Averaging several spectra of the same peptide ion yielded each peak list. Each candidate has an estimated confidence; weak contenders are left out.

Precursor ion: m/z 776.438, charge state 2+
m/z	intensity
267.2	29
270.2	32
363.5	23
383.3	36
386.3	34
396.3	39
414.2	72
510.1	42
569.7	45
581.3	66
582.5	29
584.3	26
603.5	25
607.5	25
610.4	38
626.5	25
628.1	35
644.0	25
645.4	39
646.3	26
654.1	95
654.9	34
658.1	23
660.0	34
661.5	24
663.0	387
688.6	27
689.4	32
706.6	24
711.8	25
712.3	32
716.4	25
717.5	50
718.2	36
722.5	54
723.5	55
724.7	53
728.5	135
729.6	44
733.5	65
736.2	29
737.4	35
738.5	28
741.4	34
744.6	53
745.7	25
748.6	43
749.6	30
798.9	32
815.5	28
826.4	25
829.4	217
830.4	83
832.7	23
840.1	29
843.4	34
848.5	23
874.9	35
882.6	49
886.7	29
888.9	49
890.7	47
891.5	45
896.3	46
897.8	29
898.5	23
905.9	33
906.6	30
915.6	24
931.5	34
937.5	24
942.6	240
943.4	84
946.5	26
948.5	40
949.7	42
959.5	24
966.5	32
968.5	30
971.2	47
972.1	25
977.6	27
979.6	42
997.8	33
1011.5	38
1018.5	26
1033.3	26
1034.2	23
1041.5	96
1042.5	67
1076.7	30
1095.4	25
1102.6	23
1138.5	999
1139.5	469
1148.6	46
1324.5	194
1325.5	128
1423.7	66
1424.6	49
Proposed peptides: {"KVWPVLTFAFTSR": "99%"}
PTMs: none; Formula: C76H114N18O17; Share of listed intensity explained: 58%
Fragment ions:
510.1,y4
581.3,y5
728.5,y6
829.4,y7
942.6,y8
1041.5,y9
1138.5,y10
1324.5,y11
663.0,y11^2+
1423.7,y12
414.2,b3
610.4,b5
723.5,b6
654.1,y11-H2O^2+
396.3,b3-H2O
386.3,a3
729.6,y6 isotope
830.4,y7 isotope
943.4,y8 isotope
1139.5,y10 isotope
1325.5,y11 isotope
1424.6,y12 isotope

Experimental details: Origin (species): Escherichia coli. The spectra were recorded with CID fragmentation. Fragment tolerance: 0.5 m/z.